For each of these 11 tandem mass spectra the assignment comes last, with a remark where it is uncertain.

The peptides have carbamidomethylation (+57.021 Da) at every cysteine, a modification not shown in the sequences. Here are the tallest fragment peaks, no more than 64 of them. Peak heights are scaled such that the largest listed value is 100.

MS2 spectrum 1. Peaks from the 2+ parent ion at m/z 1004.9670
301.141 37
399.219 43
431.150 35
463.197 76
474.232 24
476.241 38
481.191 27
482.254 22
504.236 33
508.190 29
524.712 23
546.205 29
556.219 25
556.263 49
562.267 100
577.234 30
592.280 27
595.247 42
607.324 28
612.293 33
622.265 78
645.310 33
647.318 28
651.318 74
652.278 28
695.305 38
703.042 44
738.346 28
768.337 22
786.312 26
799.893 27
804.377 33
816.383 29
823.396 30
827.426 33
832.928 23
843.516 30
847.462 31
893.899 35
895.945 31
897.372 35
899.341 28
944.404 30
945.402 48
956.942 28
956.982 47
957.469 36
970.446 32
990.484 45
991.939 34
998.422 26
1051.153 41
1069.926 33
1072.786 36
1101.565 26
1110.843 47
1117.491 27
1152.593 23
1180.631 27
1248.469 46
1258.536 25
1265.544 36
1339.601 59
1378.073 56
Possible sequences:
#1 MTQIM(+15.99)FETFNVPAMYVA (confidence 0.80)
#2 something unlisted (confidence 0.20)
Interpreted peaks: y6 at 651.32; b7 at 897.37; b8 at 998.42; b4 at 474.23; b6 at 768.34

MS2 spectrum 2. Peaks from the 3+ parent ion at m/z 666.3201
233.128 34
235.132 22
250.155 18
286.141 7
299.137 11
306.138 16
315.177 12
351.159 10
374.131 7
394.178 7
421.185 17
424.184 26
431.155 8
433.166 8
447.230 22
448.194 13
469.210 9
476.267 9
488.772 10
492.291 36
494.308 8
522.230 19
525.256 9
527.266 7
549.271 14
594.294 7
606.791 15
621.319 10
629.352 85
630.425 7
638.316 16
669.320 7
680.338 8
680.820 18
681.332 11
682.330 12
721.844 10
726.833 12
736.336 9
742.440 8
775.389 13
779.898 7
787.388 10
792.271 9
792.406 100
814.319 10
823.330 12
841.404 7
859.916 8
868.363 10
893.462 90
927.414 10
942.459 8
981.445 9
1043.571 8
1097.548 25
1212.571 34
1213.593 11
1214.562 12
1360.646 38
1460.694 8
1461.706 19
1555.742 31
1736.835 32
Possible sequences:
#1 PYYLTFDGFTYHFLGR (confidence 0.99)
Modifications: none; Molecular formula: C99H129N21O24; Monoisotopic mass: 1995.9519 Da; Bonds covered: 10 of 15
Interpreted peaks: y6 at 792.41; y7 at 893.46; y5 at 629.35; y4 at 492.29; a2 at 233.13; y10 at 1212.57; y14 at 1736.84; y13-H2O at 1555.74; b3 at 424.18; y9 at 1097.55; y7^2 at 447.23; b5 at 638.32; y10^2 at 606.79; y9^2 at 549.27; y6-NH3 at 775.39; int YHF at 448.19; y5^2 at 315.18; y13^2 at 787.39; y12-H2O^2 at 721.84; y14-H2O^2 at 859.92; y11^2 at 680.34; y12 at 1460.69

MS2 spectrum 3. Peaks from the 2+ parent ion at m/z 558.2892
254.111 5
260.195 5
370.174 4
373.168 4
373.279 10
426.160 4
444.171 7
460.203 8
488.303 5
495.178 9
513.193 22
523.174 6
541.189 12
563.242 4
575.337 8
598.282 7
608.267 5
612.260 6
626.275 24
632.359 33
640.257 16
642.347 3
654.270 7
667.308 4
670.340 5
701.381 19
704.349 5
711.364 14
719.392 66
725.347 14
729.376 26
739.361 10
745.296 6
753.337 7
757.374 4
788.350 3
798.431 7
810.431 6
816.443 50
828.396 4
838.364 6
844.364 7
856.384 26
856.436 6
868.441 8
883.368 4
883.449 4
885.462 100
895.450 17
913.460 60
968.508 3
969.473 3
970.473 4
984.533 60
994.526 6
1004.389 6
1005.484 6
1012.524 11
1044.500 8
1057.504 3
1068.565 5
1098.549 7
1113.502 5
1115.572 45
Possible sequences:
#1 MVS(-18.01)PSGSDLLK (confidence 0.90)
Modifications: dehydration on S3; Molecular formula: C48H82N12O16S; Monoisotopic mass: 1114.5692 Da; Bonds covered: 10 of 10; Species: Mus musculus
Interpreted peaks: y9 at 885.46; y7 at 719.39; y10 at 984.53; y8 at 816.44; precursor at 1115.57; y6 at 632.36; b9 at 856.38; y7-H2O at 701.38; y3 at 373.28; y9-NH3 at 868.44; y5 at 575.34; int PSGSD at 444.17; y8-H2O at 798.43; b9-H2O at 838.36; y2 at 260.20; int S(-18.01)PS at 254.11; y4 at 488.30; int GSDL at 373.17; b10 at 969.47

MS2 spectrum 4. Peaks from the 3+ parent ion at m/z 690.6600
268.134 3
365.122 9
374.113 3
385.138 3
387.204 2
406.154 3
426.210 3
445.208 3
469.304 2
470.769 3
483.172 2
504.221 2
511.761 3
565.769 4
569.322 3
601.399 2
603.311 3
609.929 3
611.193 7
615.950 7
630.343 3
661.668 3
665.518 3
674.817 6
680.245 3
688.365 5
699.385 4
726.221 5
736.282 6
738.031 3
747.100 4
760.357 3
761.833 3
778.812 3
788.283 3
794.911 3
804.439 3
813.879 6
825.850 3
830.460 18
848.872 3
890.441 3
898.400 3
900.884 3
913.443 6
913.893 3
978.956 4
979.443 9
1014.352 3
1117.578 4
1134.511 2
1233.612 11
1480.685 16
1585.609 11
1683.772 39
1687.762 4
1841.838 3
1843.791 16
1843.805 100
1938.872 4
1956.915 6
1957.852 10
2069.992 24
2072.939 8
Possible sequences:
#1 LICGFMDDCKNDIN(+0.98)LLK (confidence 0.85)
#2 LICGFMDDCKN(+0.98)DINLLK (confidence 0.05)
Modifications: deamidation on N14; Molecular formula: C88H144N22O29S3; Monoisotopic mass: 2068.9632 Da; Bonds covered: 8 of 16; Species: Mus musculus
Interpreted peaks for the leading candidate: y15 at 1843.81; y14 at 1683.77; y7 at 830.46; y10 at 1233.61; y16 at 1956.92; y11^2 at 674.82; y13^2 at 813.88; y16-H2O at 1938.87; y6-NH3 at 699.39; y16^2 at 978.96; y15-NH3^2 at 913.89; b4-H2O at 426.21; y8-H2O^2 at 470.77; y5 at 601.40; b3 at 387.20

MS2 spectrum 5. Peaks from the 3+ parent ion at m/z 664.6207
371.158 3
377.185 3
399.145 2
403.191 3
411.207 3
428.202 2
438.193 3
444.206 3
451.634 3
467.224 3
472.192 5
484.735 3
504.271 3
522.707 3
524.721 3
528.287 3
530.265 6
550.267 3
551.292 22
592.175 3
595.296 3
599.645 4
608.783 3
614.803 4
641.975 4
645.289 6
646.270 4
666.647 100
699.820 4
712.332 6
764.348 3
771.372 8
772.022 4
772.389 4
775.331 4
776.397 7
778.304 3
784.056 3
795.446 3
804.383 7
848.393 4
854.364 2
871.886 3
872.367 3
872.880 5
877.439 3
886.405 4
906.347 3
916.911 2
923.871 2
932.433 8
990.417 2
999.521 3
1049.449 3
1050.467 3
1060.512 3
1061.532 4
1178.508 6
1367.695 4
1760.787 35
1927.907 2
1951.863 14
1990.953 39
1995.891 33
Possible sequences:
#1 CAPNNKEEYN(+0.98)GYTGAFR (confidence 0.75)
#2 something unlisted (confidence 0.25)
Interpreted peaks: y15 at 1760.79; y5 at 551.29; y7 at 771.37; y10 at 1178.51; b8^2 at 472.19; y8 at 886.41; y7-H2O^2 at 377.19; y9 at 1049.45; y15-H2O^2 at 871.89; y15-NH3^2 at 872.37

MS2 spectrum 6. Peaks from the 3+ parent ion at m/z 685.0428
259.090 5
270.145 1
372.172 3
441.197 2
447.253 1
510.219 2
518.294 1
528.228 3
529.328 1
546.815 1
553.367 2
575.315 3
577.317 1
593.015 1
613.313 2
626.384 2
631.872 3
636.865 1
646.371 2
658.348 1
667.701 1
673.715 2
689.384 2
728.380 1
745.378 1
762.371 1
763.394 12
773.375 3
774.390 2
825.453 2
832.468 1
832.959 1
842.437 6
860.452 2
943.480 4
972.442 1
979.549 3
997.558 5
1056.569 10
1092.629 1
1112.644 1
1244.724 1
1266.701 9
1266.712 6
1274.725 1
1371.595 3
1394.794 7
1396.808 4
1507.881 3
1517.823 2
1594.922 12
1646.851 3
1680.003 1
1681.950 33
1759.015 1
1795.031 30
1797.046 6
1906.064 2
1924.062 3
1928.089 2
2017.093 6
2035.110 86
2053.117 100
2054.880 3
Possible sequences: unknown

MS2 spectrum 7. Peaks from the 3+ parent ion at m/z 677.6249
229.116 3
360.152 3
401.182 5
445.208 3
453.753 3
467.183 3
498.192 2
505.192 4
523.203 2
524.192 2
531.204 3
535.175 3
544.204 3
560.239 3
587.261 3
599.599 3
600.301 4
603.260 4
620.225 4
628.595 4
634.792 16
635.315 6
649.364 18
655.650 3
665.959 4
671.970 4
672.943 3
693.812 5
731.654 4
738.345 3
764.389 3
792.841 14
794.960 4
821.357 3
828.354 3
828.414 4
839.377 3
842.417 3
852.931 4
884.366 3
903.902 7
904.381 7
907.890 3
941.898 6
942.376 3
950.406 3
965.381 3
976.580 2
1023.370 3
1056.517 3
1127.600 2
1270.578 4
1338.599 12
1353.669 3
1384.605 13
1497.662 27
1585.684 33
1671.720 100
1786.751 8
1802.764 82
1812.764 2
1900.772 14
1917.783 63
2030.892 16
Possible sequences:
#1 IDMSSNN(+0.98)GCMRDPTLYR (confidence 0.90)
#2 IDMSSN(+0.98)NGCMRDPTLYR (confidence 0.05)
Modifications: deamidation on N7; Molecular formula: C81H131N25O30S3; Monoisotopic mass: 2029.8656 Da; Bonds covered: 8 of 16; Species: Mus musculus
Interpreted peaks for the leading candidate: y14 at 1671.72; y15 at 1802.76; y16 at 1917.78; y12 at 1497.66; y5 at 649.36; y10^2 at 634.79; y13^2 at 792.84; y16-NH3 at 1900.77; b3 at 360.15; b2 at 229.12; y6 at 764.39; y16-H2O^2 at 950.41

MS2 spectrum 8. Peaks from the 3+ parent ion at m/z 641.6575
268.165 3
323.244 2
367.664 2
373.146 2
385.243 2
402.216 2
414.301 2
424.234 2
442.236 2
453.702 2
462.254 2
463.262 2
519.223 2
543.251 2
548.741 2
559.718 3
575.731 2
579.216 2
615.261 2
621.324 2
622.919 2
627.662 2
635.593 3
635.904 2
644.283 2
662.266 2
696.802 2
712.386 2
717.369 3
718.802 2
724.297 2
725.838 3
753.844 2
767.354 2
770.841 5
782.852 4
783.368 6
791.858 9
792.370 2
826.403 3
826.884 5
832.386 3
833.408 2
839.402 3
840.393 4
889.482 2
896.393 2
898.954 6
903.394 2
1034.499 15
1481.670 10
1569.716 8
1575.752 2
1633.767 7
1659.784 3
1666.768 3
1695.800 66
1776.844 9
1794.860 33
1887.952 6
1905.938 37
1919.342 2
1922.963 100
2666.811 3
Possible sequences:
#1 KVITAFNDGLNHLDSLK with a calcium ion in place of two protons (+37.947 Da); the site is not settled (confidence 0.90)
Interpreted peaks: precursor at 1922.96; y15 at 1695.80; y16 at 1794.86; y9 at 1034.50; y13 at 1481.67; y14^2 at 791.86; b16 at 1776.84; y14-H2O^2 at 782.85; b15^2 at 832.39; y15-H2O^2 at 839.40; y12-H2O^2 at 696.80; b8 at 889.48; b3-H2O at 323.24; b13^2 at 712.39; int VITA at 385.24

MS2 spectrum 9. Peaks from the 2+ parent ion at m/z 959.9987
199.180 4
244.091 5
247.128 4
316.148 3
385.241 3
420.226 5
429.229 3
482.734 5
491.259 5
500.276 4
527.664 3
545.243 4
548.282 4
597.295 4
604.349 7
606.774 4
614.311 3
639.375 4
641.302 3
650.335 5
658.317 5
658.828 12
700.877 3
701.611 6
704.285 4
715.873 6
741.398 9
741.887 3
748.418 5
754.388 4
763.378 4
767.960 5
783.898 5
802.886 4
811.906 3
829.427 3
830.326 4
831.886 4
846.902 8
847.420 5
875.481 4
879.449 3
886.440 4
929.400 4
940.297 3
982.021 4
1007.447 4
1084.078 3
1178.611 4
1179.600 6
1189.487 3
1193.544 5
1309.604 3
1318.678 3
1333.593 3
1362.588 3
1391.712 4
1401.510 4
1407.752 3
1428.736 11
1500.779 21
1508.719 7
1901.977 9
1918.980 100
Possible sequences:
#1 LIALSIDSVEDHLAWSK plus a sodium ion in place of a proton (+21.982 Da), site not determined (confidence 0.90)
Species: Mus musculus
Interpreted peaks: precursor at 1918.98; b13 at 1428.74; y6 at 741.40; y15^2 at 846.90; y5 at 604.35; y13 at 1508.72; b12^2 at 658.32; y4 at 491.26; y10 at 1193.54; y3 at 420.23; y14-NH3^2 at 802.89; y8 at 1007.45; b11 at 1178.61; y9-NH3^2 at 545.24; a2 at 199.18; int SID at 316.15; int IALS at 385.24; int LSID at 429.23

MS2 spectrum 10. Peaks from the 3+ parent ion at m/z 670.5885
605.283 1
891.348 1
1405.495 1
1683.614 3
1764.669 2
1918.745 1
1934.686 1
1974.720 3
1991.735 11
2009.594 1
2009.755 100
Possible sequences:
#1 NNVEQVCCSFECQAAR with a calcium ion in place of two protons (+37.947 Da); the site is not settled (confidence 0.35)
#2 something unlisted (confidence 0.65)
Interpreted peaks: precursor at 2009.76; y14-NH3 at 1764.67; y5 at 605.28; y14^2 at 891.35; b11 at 1405.50

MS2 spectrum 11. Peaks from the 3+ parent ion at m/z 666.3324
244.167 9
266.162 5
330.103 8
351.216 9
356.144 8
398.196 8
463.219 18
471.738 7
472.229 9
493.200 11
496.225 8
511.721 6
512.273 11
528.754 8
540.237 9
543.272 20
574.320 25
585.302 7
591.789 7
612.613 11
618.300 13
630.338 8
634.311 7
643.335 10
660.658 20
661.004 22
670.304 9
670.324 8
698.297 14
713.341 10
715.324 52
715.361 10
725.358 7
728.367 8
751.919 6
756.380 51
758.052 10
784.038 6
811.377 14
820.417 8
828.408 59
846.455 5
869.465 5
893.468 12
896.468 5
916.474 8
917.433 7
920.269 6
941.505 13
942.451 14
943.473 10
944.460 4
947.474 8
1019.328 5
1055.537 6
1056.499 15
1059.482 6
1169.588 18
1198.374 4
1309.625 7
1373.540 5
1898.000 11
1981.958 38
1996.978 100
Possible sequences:
#1 KNDIEN(+0.98)ILNWNVMQHK (confidence 0.75)
#2 KN(+0.98)DIENILNWNVMQHK (confidence 0.10)
#3 something unlisted (confidence 0.15)
Species: Mus musculus
Interpreted peaks for the leading candidate: precursor at 1996.98; b7 at 828.41; b6 at 715.32; y6 at 756.38; y4 at 543.27; precursor-NH3^3 at 660.66; y7-NH3^2 at 463.22; y9 at 1169.59; y8 at 1056.50; b7-NH3 at 811.38; y7 at 942.45; b6-NH3 at 698.30; b8 at 941.51; y8^2 at 528.75; y13^2 at 820.42; b15-NH3^2 at 917.43; y7^2 at 471.74; y9^2 at 585.30; b9 at 1055.54; y2-H2O at 266.16

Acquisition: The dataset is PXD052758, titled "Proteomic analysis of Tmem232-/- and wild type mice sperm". The material is from Mus musculus. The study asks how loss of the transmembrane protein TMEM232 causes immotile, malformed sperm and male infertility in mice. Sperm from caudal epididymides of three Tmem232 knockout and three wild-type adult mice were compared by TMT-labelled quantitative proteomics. Sperm lysed in 8 M urea with protease inhibitors, sonicated, BCA-quantified, trypsin-digested, TMT-labelled; UPLC coupled to timsTOF Pro; MaxQuant search against UniProt mouse. Enzymatic digestion was performed using trypsin. The peptides were measured on timsTOF Pro. Fragment peaks have been charge-reduced to 1+ wherever their charge could be determined.